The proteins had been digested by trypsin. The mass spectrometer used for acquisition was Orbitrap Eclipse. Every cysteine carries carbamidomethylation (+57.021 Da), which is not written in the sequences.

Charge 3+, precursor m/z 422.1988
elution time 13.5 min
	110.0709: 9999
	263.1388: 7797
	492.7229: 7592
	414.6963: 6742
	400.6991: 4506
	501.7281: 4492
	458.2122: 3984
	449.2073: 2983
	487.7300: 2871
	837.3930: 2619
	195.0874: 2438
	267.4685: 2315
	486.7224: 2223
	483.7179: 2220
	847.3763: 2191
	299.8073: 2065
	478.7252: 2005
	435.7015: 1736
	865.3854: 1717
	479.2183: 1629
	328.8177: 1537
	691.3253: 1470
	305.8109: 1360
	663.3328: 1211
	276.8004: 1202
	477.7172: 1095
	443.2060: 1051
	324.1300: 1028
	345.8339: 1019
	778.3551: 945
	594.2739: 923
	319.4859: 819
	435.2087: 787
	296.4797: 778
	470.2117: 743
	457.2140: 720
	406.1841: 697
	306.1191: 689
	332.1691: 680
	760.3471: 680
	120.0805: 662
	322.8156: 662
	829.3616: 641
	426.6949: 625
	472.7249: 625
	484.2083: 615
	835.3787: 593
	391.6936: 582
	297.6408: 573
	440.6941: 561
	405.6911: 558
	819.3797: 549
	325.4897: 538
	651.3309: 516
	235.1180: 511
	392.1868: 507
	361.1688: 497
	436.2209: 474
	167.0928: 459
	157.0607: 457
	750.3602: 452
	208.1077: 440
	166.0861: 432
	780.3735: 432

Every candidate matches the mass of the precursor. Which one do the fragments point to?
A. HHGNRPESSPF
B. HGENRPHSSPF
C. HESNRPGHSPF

The answer is HGENRPHSSPF, option B.

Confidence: firm
Assigned peaks:
166.0861 → y1+
263.1388 → y2+
195.0874 → b2+
324.1300 → b3+
594.2739 → b5+
297.6408 → b5++
691.3253 → b6+
414.6963 → b7++
458.2122 → b8++
501.7281 → b9++
306.1191 → b3-H2O+
405.6911 → b7-H2O++
406.1841 → b7-NH3++
449.2073 → b8-H2O++
492.7229 → b9-H2O++
167.0928 → a2+
663.3328 → a6+
235.1180 → int. PH
457.2140 → int. GENR
110.0709 → imm H
120.0805 → imm F